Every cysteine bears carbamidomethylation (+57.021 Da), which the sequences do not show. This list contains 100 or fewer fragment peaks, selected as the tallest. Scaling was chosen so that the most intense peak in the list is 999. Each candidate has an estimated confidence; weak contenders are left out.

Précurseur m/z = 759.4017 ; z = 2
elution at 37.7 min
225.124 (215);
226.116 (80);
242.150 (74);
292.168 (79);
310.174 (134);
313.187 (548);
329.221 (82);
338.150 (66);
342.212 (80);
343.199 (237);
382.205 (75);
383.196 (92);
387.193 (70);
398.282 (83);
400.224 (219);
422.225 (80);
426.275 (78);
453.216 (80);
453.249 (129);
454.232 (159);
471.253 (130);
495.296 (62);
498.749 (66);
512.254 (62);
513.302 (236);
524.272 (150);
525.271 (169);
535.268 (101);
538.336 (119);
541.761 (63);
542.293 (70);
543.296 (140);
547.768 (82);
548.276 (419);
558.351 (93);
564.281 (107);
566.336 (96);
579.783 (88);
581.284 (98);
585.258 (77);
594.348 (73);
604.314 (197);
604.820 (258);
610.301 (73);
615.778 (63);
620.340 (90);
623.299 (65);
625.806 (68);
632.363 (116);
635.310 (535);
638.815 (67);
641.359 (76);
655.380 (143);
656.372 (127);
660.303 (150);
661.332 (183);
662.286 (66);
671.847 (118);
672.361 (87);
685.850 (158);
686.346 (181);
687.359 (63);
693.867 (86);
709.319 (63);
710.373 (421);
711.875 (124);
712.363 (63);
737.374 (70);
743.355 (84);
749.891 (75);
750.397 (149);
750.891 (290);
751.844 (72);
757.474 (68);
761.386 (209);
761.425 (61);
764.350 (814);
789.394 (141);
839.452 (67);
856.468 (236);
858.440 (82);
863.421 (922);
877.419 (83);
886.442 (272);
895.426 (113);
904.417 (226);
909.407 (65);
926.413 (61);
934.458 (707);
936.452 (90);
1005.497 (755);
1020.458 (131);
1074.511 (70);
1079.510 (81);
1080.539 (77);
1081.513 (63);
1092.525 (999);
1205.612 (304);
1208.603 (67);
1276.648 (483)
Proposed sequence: LQALSAAVESTGQSR
Estimated confidence: secure, 99%
Other candidates: none
Modified residues: none
Monoisotopic mass: 1516.7845 Da
Mass error: +2.8 ppm
Backbone bonds with an ion: 9 of 14
Precursor neutral mass: 1516.789 Da
Termini: one end was not made by the enzyme
Residues the ladder does not order: L1-Q2, T11-R15
Labelled peaks: y11 1092.525, y8 863.421, y7 764.350, y10 1005.497, y9 934.458, b3 313.187, y6 635.310, y13 1276.648, y5 548.276, y12 1205.612, precursor-NH3 2+ 750.891, int(ALSA) 343.199, b5 513.302, b2-NH3 225.124, precursor-H2O 2+ 750.397, b7 655.380, b6-H2O 566.336, b4 426.275, b2 242.150, y11-H2O 1074.511, b5-H2O 495.296

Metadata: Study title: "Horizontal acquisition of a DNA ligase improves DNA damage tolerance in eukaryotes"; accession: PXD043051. Organism of origin: Adineta vaga. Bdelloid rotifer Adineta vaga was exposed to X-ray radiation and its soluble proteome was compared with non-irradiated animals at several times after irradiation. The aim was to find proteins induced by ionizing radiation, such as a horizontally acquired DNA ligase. The protease used was trypsin. Tandem mass spectra were obtained on timsTOF Pro.